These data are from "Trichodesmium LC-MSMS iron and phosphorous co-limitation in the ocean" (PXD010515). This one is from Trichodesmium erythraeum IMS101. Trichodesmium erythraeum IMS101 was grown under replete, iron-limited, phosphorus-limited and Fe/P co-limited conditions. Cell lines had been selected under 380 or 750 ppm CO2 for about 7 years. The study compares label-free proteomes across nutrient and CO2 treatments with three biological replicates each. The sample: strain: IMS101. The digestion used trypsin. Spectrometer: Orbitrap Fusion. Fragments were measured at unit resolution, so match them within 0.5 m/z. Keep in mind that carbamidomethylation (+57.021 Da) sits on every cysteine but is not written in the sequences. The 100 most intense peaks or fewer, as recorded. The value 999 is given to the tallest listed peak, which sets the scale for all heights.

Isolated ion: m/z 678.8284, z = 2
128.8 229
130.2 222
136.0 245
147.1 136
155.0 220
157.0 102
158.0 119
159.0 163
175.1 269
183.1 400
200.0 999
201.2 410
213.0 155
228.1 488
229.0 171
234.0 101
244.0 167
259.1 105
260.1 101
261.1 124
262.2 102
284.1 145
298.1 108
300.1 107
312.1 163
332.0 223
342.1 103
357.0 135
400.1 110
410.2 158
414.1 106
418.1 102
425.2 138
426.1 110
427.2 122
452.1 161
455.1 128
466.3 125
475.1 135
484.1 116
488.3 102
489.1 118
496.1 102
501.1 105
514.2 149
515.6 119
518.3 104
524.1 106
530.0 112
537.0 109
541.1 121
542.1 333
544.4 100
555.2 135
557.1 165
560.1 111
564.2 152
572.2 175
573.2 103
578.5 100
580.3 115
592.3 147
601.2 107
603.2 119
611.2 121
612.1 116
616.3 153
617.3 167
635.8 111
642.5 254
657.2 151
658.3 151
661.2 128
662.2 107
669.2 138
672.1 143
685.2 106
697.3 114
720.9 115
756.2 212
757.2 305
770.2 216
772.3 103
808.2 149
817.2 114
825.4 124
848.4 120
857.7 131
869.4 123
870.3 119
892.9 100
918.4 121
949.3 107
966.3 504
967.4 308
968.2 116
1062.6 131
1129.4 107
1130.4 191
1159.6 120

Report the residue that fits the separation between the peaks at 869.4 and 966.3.
Measured gap 96.9 versus residue mass 97.1: a match to proline (P).

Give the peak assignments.
147.1 -> y1 +K, 425.2 -> y3 +FM, 669.2 -> y5 +ED, 756.2 -> y6 +S, 869.4 -> y7 +I, 966.3 -> y8 +P, 1129.4 -> y9 +Y, 228.1 -> b2 +NI, 488.3 -> b4 +YP, 601.2 -> b5 +I, 261.1 -> y2-NH3, 200.0 -> a2, 136.0 -> Y immonium, 967.4 -> y8 M+1

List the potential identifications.
NIYPISEDFMK, near certain, 99%

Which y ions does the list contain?
y1, y3, y5, y6, y7, y8 and y9.

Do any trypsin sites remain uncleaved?
No site was missed.